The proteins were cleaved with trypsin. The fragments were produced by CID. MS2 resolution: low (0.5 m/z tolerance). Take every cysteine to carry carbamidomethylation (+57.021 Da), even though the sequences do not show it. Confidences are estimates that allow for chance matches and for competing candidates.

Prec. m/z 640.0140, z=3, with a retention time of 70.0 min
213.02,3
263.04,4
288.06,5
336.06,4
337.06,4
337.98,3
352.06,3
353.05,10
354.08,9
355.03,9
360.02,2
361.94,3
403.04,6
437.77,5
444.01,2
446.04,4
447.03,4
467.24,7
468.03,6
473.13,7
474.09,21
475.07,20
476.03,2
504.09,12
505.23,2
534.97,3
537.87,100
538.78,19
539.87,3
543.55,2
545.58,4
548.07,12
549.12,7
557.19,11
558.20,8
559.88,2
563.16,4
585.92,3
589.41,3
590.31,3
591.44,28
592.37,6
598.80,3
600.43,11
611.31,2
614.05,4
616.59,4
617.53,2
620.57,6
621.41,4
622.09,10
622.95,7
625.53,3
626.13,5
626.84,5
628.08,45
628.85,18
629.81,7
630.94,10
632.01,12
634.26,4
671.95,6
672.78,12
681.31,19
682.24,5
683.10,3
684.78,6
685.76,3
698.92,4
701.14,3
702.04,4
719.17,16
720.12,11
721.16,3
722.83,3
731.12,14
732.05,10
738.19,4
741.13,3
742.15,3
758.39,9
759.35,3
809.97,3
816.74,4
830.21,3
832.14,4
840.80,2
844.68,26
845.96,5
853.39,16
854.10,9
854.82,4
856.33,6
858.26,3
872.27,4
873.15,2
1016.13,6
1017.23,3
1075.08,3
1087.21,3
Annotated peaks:
288.06,y2 +LR
403.04,y3 +D
504.09,y4 +T
632.01,y5 +Q
719.17,y6 +S
681.31,y12^2
853.39,y16^2
213.02,b2 +VL
444.01,b5 +SGS
557.19,b6 +L
600.43,b12^2
758.39,b15^2 +SQT
591.44,b12-H2O^2
505.23,y4 iso1
ID: VLSGSLPSPFTISQTDLR [99%]
Error: -0.3 ppm; Bond coverage: 8 of 17; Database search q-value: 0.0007; Specificity: one end was not made by the enzyme